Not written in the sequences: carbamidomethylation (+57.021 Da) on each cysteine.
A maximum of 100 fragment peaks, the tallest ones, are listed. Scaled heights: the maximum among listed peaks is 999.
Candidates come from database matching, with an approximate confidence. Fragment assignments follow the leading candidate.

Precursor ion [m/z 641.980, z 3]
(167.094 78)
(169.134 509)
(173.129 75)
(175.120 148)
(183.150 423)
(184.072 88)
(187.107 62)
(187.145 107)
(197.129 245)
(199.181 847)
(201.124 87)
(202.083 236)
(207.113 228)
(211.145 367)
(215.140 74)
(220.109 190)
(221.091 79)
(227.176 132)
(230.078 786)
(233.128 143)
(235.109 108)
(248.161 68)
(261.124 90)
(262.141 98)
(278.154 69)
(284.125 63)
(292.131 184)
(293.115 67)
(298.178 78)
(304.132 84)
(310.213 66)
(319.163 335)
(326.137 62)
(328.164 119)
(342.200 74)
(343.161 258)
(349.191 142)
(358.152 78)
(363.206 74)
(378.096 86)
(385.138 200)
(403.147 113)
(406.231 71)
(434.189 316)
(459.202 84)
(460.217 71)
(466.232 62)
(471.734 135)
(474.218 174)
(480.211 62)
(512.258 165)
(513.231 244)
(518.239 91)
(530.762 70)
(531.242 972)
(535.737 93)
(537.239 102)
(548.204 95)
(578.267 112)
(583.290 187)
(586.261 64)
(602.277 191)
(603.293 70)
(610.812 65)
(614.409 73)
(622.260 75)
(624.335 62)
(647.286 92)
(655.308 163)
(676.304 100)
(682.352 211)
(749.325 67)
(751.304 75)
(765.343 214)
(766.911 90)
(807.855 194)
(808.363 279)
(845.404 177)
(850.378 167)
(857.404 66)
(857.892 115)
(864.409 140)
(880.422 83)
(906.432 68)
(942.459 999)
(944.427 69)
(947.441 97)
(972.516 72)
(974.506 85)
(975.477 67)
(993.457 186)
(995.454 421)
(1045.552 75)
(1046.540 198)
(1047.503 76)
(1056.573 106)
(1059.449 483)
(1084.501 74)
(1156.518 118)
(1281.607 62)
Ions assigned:
y2+ +DK	262.141
y3+ +G	319.163
y4+ +N[Deamidated]	434.189
y5+ +P	531.242
y6+ +A	602.277
y7+ +Y	765.343
y8+ +V	864.409
y9+ +E	993.457
y10+ +Y	1156.518
y11++ +H	647.286
y14++ +TYG	807.855
y15++ +V	857.404
b2+ +LP	211.145
b3+ +V	310.213
b8++	466.232
b9++ +E	530.762
y5-H2O+	513.231
a2+	183.150
APN[Deamidated] internal	284.125
PVT internal	298.178
YGH internal	358.152
PN[Deamidated]GD internal	385.138
TYGH internal	459.202
y14++ isotope	808.363
Assignment: LPVTYGHYEVYAPN[Deamidated]GDK
Reliability: near certain, 99%
Formula: C89H126N20O28
Calculated monoisotopic mass: 1922.9050 Da
Bonds covered: 12 of 16
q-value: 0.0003
Measured neutral mass: 1922.918 Da
Residues the ladder does not order: L1-P2, T4-G6, D16-K17

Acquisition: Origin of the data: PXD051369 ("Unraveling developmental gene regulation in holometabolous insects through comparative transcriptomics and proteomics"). The sample was prepared from Bombyx mori. Protein cleavage by trypsin. Instrument: Orbitrap Exploris 480; fragmentation: HCD.